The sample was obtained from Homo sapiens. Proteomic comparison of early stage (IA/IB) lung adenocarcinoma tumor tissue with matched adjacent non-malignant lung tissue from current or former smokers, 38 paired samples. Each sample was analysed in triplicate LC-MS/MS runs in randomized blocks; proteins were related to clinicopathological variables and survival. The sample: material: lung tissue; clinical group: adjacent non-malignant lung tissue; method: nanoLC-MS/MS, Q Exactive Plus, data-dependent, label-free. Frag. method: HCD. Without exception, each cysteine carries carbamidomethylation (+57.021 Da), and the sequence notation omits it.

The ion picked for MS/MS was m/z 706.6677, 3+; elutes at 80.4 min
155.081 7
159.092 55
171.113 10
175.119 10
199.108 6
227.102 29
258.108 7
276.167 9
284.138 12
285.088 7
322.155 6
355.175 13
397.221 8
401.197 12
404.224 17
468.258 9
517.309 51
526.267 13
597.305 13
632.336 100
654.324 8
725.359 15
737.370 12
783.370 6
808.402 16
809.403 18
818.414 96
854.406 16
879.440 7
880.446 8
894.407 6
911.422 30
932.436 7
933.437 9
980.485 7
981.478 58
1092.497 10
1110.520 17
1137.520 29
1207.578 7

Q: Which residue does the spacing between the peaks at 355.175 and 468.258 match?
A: Subtraction gives 113.083, which matches the residue mass of leucine or isoleucine (L/I) (113.084).

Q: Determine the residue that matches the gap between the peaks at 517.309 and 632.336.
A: Observed 115.027, residue mass 115.027, matched to aspartate (D).

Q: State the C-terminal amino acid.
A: R = arginine.

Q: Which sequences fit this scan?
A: APWIEQEGPEYWDLQTR (prob. 98%)

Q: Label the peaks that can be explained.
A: y1 = 175.119, y2 = 276.167, y3 = 404.224, y4 = 517.309, y5 = 632.336, y6 = 818.414, y7 = 981.478, y8 = 1110.520, y9 = 1207.578, b3 = 355.175, b4 = 468.258, b5 = 597.305, b6 = 725.359, b7 = 854.406, b8 = 911.422, b10 = 1137.520, y6-NH3^2+ = 401.197, y8-H2O = 1092.497, b8-NH3 = 894.407, GP internal = 155.081, PE-CO internal = 199.108, PE internal = 227.102, EQ internal = 258.108, PW internal = 284.138, PWI internal = 397.221, PWIE internal = 526.267, PWIEQ internal = 654.324, PWIEQE internal = 783.370, Imm-W = 159.092

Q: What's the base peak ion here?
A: The ion y5 accounts for m/z 632.336: the last 5 residues (DLQTR), charge 1+.